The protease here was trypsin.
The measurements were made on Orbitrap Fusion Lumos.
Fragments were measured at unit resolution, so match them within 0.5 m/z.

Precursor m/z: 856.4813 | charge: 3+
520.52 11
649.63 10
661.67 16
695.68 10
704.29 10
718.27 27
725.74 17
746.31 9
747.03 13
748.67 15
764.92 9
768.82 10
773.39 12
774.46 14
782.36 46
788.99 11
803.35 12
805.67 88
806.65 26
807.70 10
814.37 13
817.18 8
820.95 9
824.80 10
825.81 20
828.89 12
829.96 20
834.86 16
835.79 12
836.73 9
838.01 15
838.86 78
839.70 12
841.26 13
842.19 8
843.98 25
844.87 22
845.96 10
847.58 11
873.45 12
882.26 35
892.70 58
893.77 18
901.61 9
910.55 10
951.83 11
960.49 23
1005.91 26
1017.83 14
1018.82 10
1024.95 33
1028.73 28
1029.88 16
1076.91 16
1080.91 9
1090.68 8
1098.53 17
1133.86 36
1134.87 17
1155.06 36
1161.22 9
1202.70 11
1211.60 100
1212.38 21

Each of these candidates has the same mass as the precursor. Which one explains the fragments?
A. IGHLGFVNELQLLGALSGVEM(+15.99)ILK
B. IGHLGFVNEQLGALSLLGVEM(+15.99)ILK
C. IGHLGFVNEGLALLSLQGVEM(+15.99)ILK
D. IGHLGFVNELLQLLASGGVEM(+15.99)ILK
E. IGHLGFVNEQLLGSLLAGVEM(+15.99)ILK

IGHLGFVNELQLLGALSGVEM(+15.99)ILK, candidate A.

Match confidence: 99%
Fragment matches: y4 at 520.52, y5 at 649.63, y6 at 748.67, y7 at 805.67, y8 at 892.70, y9 at 1005.91, y10 at 1076.91, y11 at 1133.86, b12^2 at 661.67, b13^2 at 718.27, b15^2 at 782.36, b16^2 at 838.86, b17^2 at 882.26, b19^2 at 960.49, b20^2 at 1024.95, b21^2 at 1098.53, b22^2 at 1155.06, b23^2 at 1211.60, y7+i at 806.65, y8+i at 893.77, y11+i at 1134.87